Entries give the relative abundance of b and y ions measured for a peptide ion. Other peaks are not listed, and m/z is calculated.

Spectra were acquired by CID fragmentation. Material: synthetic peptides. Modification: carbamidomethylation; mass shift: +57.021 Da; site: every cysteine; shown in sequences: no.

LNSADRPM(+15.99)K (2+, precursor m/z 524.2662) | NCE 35
228.134	45	b2+
274.155	9	y4++
315.166	13	b3+
377.696	11	b7++
386.203	6	b4+
391.201	21	y3+
410.703	70	y7++
451.213	4	b8++
467.724	94	y8++
501.230	49	b5+
547.302	87	y4+
657.331	28	b6+
662.329	32	y5+
733.366	49	y6+
820.398	100	y7+
901.420	17	b8+
934.441	13	y8+

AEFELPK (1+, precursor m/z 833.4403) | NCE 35
244.166	30	y2+
348.155	28	b3+
357.250	32	y3+
477.198	82	b4+
486.292	14	y4+
590.282	65	b5+
633.361	100	y5+
687.335	12	b6+
762.403	3	y6+

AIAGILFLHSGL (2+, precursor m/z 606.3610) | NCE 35
185.128	1	b2+
313.187	2	b4+
413.214	7	y4+
426.271	7	b5+
512.303	3	b10++
514.300	5	y10++
526.298	15	y5+
539.355	8	b6+
540.814	100	b11++
570.842	2	y11++
673.367	12	y6+
686.424	4	b7+
786.451	17	y7+
799.508	5	b8+
899.535	2	y8+
936.567	4	b9+
956.556	3	y9+
1027.594	6	y10+
1080.620	10	b11+

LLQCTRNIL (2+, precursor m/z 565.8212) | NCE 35
227.175	4	b2+
245.186	2	y2+
355.234	5	b3+
386.710	2	b6++
443.732	29	b7++
452.737	31	y7++
500.274	100	b8++
509.279	7	y8++
515.265	6	b4+
616.312	7	b5+
772.413	6	b6+
776.408	14	y6+
886.456	12	b7+
904.467	13	y7+
999.540	2	b8+

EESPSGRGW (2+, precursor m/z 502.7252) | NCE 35
205.097	3	y1+
259.092	5	b2+
262.119	9	y2+
330.167	100	y6++
346.124	4	b3+
373.683	41	y7++
418.220	4	y3+
475.241	37	y4+
562.273	15	y5+
659.326	26	y6+
746.358	14	y7+

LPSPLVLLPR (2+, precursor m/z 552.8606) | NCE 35
175.119	2	y1+
211.144	15	b2+
272.172	15	y2+
298.176	27	b3+
299.208	3	y5++
355.750	1	y6++
385.256	25	y3+
395.229	4	b4+
404.276	52	y7++
447.792	38	y8++
496.319	100	y9++
498.340	49	y4+
508.313	5	b5+
597.408	44	y5+
607.381	14	b6+
710.492	10	y6+
720.465	12	b7+
807.545	83	y7+
833.549	8	b8+
894.577	61	y8+
991.630	6	y9+

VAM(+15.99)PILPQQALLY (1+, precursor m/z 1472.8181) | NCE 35
641.369	3	b6+
832.456	56	y7+
866.480	3	b8+
945.540	15	y8+
994.539	6	b9+
1065.576	16	b10+
1155.677	25	y10+
1178.660	34	b11+
1291.744	100	b12+
1302.713	11	y11+

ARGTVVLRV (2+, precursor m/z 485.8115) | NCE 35
228.146	26	b2+
274.187	6	y2+
285.167	4	b3+
349.221	2	b7++
386.215	4	b4+
387.271	35	y3+
427.272	100	b8++
450.293	11	y8++
584.352	65	b6+
585.408	33	y5+
686.456	13	y6+
697.436	53	b7+
743.477	100	y7+
853.537	4	b8+

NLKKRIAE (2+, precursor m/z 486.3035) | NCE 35
148.060	3	y1+
219.098	12	y2+
228.134	18	b2+
242.666	7	b4++
244.645	5	y4++
308.692	2	y5++
320.716	3	b5++
332.182	6	y3+
356.229	18	b3+
372.740	89	y6++
377.258	8	b6++
412.777	81	b7++
429.282	64	y7++
616.378	100	y5+
640.425	8	b5+
744.473	72	y6+
753.509	4	b6+
824.547	3	b7+
857.557	3	y7+

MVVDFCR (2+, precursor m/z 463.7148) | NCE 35
175.119	2	y1+
231.116	35	b2+
330.185	10	b3+
335.150	2	y2+
348.660	5	y5++
398.195	2	y6++
445.212	16	b4+
482.218	7	y3+
592.280	2	b5+
597.245	26	y4+
696.313	100	y5+
752.311	2	b6+
795.382	6	y6+

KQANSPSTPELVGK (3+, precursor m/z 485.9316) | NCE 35
204.134	20	y2+
321.695	67	y6++
357.182	7	b7++
372.219	13	y7++
407.706	20	b8++
464.261	13	y9++
529.273	20	b5+
626.326	33	b6+
642.382	100	y6+
655.341	13	b13++
743.430	7	y7+
814.405	13	b8+

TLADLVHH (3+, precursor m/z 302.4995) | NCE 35
156.077	2	y1+
196.606	1	y3++
215.139	15	b2+
253.148	7	y4++
293.136	2	y2+
310.661	1	y5++
346.180	100	y6++
392.204	3	y3+
401.203	2	b4+
402.722	15	y7++
505.288	3	y4+
514.287	1	b5+